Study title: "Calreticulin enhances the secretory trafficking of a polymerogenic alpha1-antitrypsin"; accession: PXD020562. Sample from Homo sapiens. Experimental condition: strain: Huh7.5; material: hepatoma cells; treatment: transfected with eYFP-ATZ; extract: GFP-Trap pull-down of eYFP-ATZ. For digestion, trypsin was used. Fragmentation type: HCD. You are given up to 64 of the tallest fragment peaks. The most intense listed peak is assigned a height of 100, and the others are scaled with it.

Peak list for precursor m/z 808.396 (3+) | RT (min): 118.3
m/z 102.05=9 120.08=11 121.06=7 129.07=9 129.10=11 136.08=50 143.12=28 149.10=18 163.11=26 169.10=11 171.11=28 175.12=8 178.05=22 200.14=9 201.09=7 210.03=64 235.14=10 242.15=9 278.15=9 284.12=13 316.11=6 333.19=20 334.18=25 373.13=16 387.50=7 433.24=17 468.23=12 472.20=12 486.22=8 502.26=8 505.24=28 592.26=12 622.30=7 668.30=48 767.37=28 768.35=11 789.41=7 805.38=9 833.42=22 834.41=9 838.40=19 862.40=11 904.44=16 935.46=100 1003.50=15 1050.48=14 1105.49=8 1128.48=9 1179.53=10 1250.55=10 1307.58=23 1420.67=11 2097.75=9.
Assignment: AVYVVDDAAVLGAEDPAVYGDSAR (confident)
Formula: C106H163N27O38; Theoretical neutral mass: 2422.1652 Da; Intensity explained: 64%; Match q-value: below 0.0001; Protein: Protein KTI12 homolog (KTI12, Q96EK9); Order not fixed by the main ion series: A1-V2, V5-A9, G20-D21, S22-A23
Assigned peaks:
E immonium	102.05
int. GA	129.07
Y immonium	136.08
a2+	143.12
int. PA	169.10
b2+	171.11
y1+	175.12
int. AE	201.09
int. AAV	242.15
int. DPA	284.12
int. AED	316.11
y3+	333.19
b3+	334.18
int. DDAA	373.13
b4+	433.24
y9++	468.23
y5+	505.24
y6+	668.30
y7+	767.37
y8+	838.40
b9+	904.44
y9+	935.46
b10+	1003.50
y10+	1050.48
y11+	1179.53
y12+	1250.55
y13+	1307.58
y14+	1420.67